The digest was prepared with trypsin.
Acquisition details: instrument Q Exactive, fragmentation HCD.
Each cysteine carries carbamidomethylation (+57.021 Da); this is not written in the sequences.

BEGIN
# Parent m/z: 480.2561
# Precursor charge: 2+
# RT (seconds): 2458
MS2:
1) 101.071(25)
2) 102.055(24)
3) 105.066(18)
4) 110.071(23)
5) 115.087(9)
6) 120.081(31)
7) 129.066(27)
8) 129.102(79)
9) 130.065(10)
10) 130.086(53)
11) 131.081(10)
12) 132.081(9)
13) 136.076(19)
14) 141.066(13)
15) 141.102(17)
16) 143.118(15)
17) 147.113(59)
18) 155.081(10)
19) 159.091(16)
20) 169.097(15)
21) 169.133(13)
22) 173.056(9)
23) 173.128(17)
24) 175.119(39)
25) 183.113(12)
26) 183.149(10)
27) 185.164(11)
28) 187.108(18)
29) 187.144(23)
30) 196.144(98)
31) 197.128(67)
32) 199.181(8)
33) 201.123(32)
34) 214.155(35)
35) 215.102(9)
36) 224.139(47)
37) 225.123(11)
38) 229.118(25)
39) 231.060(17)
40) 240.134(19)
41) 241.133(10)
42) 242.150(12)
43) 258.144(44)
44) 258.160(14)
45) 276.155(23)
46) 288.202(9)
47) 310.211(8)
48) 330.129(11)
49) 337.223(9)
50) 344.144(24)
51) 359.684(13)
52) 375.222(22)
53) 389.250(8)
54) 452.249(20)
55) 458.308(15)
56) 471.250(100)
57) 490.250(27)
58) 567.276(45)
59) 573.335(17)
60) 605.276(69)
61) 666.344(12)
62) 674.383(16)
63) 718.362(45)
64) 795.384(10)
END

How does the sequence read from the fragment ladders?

The neutral mass is 958.498 Da for the 2+ precursor at m/z 480.2561.

From a start of water plus a proton (19.018), the y ions read from the C-terminal end:
y1 147.113: +128.095 = K
y2 276.155: +129.042 = E
y3 375.222: +99.067 = V
y4 490.250: +115.028 = D
y5 605.276: +115.026 = D
y6 718.362: +113.086 = L/I
Step from the final y ion to the whole peptide (MH+): 241.14 = a gap, perhaps L/I + Q

These steps get as far as (241.14 Da)LDDVEK, leaving the gaps open. Each L may be isoleucine.

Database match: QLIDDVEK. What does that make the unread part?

- QL: calculated 241.143, observed 241.14
Its calculated mass is 958.497 Da, and the precursor gives 958.498.

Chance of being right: 0.99
Assignments: a1+ (101.071); immonium E (102.055); y1-H2O+ (129.102); y1-NH3+ (130.086); y1+ (147.113); int. DV-CO (187.108); int. ID-CO (201.123); a2+ (214.155); int. DV (215.102); b2-H2O+ (224.139); b2-NH3+ (225.123); int. ID (229.118); int. DD (231.060); b2+ (242.150); y2-H2O+ (258.144); y2+ (276.155); int. DDV (330.129); b3-H2O+ (337.223); int. IDD (344.144); y6++ (359.684); y3+ (375.222); b4-H2O+ (452.249); prec-H2O++ (471.250); y4+ (490.250); b5-H2O+ (567.276); y5+ (605.276); b6-H2O+ (666.344); y6+ (718.362); b7-H2O+ (795.384)